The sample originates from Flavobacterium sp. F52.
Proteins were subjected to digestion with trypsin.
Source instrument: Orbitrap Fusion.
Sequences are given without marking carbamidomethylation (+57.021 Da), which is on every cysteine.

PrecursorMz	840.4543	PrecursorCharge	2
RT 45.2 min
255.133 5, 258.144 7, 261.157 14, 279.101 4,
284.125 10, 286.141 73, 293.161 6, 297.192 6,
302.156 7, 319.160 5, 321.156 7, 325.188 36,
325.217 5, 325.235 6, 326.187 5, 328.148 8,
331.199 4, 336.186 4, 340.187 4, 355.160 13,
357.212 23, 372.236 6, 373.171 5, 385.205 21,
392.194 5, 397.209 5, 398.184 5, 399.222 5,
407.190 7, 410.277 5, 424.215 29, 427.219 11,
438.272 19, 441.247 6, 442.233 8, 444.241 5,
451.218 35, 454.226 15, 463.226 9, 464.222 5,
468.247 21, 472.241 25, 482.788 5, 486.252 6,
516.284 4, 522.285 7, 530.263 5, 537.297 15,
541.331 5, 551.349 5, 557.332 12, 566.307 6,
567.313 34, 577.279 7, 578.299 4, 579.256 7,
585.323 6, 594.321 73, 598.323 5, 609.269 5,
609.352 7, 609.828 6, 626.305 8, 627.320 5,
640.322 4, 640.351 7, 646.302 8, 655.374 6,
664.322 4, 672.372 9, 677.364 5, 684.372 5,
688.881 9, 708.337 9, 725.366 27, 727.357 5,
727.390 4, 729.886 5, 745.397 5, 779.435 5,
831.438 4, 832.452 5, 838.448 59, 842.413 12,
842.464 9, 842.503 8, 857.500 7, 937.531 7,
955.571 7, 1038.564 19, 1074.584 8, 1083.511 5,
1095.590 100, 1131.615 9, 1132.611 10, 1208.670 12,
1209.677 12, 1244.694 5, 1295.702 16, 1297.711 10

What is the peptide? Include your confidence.
GIDVSIGTVLMGLYNK
Reliability: 99%

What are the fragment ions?
1095.590: y10; 286.141: b3; 594.321: y5; 838.448: y7; 567.313: b6-H2O; 424.215: y3; 725.366: y6; 472.241: b5; 357.212: a4; 385.205: b4; 1038.564: y9; 1295.702: y12; 537.297: y4; 454.226: b5-H2O; 261.157: y2; 1209.677: y11 isotope; 557.332: a6; 1208.670: y11; 688.881: y13-H2O^2; 708.337: y6-NH3; 842.464: b9; 258.144: a3; 937.531: y8; 407.190: y3-NH3; 585.323: b6; 831.438: parent-H2O^2